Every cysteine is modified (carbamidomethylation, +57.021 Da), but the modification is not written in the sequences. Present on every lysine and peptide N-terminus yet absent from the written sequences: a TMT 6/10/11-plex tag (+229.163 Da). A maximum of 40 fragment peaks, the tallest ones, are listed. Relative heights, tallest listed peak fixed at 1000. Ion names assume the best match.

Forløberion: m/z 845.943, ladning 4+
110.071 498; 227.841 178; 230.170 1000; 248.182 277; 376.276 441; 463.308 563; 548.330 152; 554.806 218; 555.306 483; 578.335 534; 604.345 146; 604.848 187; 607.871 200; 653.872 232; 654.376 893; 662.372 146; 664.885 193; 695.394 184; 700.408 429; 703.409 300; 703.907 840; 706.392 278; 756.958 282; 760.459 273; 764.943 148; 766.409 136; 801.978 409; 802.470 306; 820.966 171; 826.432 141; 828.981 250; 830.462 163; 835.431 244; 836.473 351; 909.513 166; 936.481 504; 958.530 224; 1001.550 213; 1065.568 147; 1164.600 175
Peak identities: no assignments
Interpretation: no peptide assigned
Measured neutral mass: 3379.743 Da

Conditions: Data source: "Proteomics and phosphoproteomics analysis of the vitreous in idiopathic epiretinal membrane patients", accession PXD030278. The sample material stems from Homo sapiens. Experimental condition: material: vitreous humor. Digestion: trypsin. Precursors were fragmented using HCD; instrument: Orbitrap Exploris 480.